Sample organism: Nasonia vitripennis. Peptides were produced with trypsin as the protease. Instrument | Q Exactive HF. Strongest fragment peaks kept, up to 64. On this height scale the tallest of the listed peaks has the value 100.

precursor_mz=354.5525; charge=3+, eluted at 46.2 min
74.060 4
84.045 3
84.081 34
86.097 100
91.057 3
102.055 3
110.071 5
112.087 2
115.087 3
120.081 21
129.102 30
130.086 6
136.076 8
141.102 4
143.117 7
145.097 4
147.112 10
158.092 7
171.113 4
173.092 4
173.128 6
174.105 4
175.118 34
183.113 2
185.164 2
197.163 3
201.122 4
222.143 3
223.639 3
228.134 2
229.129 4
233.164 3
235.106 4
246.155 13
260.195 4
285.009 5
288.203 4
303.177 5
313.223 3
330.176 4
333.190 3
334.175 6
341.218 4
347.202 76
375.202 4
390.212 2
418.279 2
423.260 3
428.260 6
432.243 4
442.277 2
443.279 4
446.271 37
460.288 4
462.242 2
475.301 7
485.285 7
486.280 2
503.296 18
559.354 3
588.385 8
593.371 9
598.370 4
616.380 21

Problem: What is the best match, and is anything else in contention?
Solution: KFGIGLVTAR
ID confidence: 99%

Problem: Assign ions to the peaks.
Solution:
y1: 175.12
y2: 246.16
y3: 347.20
y3(2+): 174.11
y5: 559.35
b3: 333.19
b4: 446.27
b4(2+): 223.64
b5: 503.30
b6: 616.38
y1-17: 158.09
y2-17: 229.13
y3-17: 330.18
b4-18: 428.26
b5-18: 485.29
b6-18: 598.37
a4: 418.28
a5: 475.30
a6: 588.39
internal GI-28: 143.12
internal TA-28: 145.10
internal GI: 171.11
internal TA: 173.09
internal VT-28: 173.13
internal VT-18: 183.11
internal VT: 201.12
internal GIG: 228.13
internal GIGL: 341.22
internal FGIG: 375.20
Imm-T: 74.06
Imm-K-17: 84.08
Imm-L/I: 86.10
Imm-R-17: 112.09
Imm-F: 120.08